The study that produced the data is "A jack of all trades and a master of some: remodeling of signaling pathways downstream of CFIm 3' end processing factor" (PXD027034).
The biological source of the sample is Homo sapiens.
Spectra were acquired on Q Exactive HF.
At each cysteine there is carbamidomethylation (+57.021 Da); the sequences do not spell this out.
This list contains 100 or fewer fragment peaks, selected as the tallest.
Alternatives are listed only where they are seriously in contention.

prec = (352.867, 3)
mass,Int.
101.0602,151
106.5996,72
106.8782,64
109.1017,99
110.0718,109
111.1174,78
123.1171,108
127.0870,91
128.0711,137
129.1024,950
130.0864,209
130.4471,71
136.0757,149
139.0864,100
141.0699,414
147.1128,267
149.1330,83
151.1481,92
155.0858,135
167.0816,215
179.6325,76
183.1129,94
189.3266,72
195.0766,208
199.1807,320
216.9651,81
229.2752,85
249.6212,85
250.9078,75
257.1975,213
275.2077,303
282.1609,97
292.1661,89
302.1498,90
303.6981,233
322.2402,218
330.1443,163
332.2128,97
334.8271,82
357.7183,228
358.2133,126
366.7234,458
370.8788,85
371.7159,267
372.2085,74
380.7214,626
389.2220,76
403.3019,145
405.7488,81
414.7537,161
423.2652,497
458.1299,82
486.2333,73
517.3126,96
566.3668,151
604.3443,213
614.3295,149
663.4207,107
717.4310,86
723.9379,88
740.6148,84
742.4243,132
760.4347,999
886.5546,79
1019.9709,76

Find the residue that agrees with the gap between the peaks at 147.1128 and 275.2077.
For a gap of 128.0949, the match is lysine (K), with residue mass 128.0950.

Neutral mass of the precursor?
Multiplying (m/z − 1.00728) by 3 gives a neutral mass of 1055.579 Da.

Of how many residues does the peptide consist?
Residue count: 8.

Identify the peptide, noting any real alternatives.
LIS[Phospho]PYKKK
Probability: 99%

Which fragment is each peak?
y1-H2O at 129.1024, y7-H3PO4++ at 423.2652, y6-H3PO4++ at 366.7234, a2 at 199.1807, y2 at 275.2077, y1 at 147.1128, y2-H2O at 257.1975, y1-NH3 at 130.0864, y4 at 566.3668, immonium Y at 136.0757, y3 at 403.3019, y5 at 663.4207, y5++ at 332.2128, internal-PYKK at 517.3126, internal-PYK at 389.2220

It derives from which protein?
Histone acetyltransferase type B catalytic subunit (HAT1, O14929), residues 359 to 366.